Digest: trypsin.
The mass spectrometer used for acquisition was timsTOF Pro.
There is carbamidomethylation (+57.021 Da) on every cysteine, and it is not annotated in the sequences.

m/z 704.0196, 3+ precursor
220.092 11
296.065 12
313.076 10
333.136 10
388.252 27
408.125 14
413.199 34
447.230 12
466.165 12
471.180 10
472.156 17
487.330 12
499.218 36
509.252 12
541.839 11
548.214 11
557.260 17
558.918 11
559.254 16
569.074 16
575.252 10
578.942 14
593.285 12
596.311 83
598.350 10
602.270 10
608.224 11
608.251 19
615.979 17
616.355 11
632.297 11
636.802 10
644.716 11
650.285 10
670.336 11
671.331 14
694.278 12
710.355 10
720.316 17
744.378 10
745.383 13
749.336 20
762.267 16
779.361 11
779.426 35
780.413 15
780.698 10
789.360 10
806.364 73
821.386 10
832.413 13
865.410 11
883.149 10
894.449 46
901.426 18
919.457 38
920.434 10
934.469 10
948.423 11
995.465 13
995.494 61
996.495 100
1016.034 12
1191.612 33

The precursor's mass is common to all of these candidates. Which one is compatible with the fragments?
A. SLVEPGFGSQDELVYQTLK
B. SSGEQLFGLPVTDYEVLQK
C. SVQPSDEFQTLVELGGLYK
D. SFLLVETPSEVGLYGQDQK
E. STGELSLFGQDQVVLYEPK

The answer is B. b and y ions that find a matching peak: 0 for A, 12 for B, 1 for C, 0 for D and 0 for E.

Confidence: firm
Annotation: 388.252 y3, 487.330 y4, 616.355 y5, 779.426 y6, 894.449 y7, 995.494 y8, 1191.612 y10, 596.311 y10(2+), 602.270 b6, 749.336 b7, 806.364 b8, 919.457 b9, 598.350 y5-H2O, 471.180 b5-H2O, 472.156 b5-NH3, 901.426 b9-H2O, 413.199 internal PVTD